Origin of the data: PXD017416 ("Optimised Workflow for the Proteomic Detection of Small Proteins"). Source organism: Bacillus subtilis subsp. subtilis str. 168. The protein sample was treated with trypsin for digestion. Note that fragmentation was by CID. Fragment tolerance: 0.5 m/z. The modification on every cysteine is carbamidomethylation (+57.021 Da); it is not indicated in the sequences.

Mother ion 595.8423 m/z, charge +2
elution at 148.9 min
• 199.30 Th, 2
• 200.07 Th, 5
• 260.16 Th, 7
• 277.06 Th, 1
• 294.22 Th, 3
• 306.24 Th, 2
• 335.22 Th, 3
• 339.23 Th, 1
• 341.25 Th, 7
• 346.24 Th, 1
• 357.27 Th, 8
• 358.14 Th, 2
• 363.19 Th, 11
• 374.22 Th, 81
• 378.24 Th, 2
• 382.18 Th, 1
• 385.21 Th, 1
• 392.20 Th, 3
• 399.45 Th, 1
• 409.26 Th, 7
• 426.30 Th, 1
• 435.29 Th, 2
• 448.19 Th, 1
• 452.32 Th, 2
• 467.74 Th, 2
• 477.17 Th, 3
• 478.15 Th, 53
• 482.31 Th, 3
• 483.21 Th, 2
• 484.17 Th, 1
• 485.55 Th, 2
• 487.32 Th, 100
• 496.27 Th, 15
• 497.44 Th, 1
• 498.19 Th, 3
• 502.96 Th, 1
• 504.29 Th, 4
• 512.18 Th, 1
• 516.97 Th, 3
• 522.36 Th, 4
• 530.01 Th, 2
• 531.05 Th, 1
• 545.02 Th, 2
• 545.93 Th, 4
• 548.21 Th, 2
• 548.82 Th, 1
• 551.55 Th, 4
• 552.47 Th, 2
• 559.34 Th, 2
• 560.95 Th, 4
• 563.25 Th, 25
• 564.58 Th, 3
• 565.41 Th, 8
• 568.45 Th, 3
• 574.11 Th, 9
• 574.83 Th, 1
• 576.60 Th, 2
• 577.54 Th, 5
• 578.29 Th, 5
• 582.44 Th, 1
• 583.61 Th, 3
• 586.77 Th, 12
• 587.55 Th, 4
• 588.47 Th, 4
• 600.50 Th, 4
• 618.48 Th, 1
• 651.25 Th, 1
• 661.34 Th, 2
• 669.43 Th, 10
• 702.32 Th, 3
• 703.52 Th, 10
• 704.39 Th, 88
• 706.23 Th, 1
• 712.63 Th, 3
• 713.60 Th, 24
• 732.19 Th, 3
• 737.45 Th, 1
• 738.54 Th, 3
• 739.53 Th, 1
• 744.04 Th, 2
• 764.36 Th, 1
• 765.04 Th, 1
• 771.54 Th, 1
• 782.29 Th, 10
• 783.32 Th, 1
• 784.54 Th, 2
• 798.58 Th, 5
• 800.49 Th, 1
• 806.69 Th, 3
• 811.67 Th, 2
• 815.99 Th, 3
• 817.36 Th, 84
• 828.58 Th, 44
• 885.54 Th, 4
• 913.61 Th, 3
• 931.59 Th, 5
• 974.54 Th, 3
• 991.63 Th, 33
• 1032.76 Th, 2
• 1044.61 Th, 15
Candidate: (+43.01)-GVYDILINLK
Estimated confidence: 90%
Modifications: carbamylation on the N-terminus; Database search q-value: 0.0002; Source protein: 6-phospho-beta-glucosidase GmuD (gmuD, O05508); Order not fixed by the main ion series: none
Annotated peaks:
- 200.07: b2
- 260.16: y2
- 335.22: a3
- 363.19: b3
- 374.22: y3
- 478.15: b4
- 487.32: y4
- 496.27: y8++
- 545.93: y9++
- 563.25: a5
- 586.77: precursor-H2O++
- 600.50: y5
- 704.39: b6
- 713.60: y6
- 817.36: b7
- 828.58: y7
- 931.59: b8
- 974.54: y8-NH3
- 991.63: y8
- 1044.61: b9